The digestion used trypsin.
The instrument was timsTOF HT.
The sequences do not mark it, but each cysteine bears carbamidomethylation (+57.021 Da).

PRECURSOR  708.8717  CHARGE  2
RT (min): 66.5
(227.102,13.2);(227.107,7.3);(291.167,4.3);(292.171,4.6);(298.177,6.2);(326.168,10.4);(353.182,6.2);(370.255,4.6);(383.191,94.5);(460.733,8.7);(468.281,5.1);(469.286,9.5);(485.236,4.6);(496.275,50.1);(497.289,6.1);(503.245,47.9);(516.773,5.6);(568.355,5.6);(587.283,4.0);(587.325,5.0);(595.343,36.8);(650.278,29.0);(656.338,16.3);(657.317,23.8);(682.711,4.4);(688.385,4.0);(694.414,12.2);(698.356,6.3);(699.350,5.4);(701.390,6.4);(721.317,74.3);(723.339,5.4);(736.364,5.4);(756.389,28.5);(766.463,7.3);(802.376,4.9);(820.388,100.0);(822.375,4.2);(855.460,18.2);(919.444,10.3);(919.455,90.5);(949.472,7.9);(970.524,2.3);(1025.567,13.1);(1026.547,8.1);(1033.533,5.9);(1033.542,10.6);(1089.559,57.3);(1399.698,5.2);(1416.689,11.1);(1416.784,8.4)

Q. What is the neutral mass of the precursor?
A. Neutral mass: 1415.729 Da; formula: (m/z − 1.00728) × 2.

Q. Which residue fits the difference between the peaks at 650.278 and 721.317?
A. Subtraction gives 71.039, which matches the residue mass of alanine (A) (71.037).

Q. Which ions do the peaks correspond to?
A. 291.17 (y3 +GSK) | 503.25 (y5 +PD) | 650.28 (y6 +M[Oxidation]) | 721.32 (y7 +A) | 820.39 (y8 +V) | 919.46 (y9 +V) | 516.77 (y10++ +L) | 1089.56 (y11 +G) | 485.24 (y5-H2O) | 657.32 (y7-CH4SO) | 756.39 (y8-CH4SO) | 802.38 (y8-H2O) | 855.46 (y9-CH4SO) | 1025.57 (y11-CH4SO)

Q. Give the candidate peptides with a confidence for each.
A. DVIGLVVAM[Oxidation]PDGSK [99%]

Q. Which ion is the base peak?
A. You are looking at y8 at m/z 820.388, which corresponds to the last 8 residues (VAMPDGSK), charge 1+.

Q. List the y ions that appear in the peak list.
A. y3, y5, y6, y7, y8, y9, y10 and y11.